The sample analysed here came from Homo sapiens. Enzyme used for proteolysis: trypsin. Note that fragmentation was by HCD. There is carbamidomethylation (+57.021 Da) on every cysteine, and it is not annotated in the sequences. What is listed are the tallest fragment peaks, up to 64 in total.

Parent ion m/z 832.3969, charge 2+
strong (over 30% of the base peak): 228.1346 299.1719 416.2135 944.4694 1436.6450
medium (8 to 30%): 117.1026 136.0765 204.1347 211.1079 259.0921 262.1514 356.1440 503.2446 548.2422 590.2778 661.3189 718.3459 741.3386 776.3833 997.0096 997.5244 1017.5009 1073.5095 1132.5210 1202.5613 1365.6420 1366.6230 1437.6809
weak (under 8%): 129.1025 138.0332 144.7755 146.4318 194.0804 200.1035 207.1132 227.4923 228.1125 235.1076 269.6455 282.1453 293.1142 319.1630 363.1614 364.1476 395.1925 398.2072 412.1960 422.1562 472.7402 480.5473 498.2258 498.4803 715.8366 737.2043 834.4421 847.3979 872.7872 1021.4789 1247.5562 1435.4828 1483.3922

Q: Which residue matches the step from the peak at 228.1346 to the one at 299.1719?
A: It works out to 71.0373, which fits alanine (A) (residue mass 71.0371).

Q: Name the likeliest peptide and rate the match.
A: VQAYEEPSVASSPN[+0.9840]GK (prob. 99%)

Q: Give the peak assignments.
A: 129.1025 is y1-H2O, 136.0765 is Y immonium, 200.1035 is internal-QA, 204.1347 is y2, 207.1132 is internal-AY-CO, 211.1079 is b2-NH3, 228.1346 is b2, 235.1076 is internal-AY, 259.0921 is internal-EE, 282.1453 is b3-NH3, 293.1142 is internal-YE, 299.1719 is b3, 319.1630 is y3, 356.1440 is internal-EEP, 398.2072 is y4-H2O, 416.2135 is y4, 422.1562 is internal-YEE, 472.7402 is y10++, 503.2446 is y5, 590.2778 is y6, 661.3189 is y7, 944.4694 is y10, 1073.5095 is y11, 1202.5613 is y12, 1365.6420 is y13, 1436.6450 is y14

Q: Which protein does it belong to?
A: Ribonucleases P/MRP protein subunit POP1 (POP1, Q99575), residues 719 to 734.

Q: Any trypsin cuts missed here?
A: None present.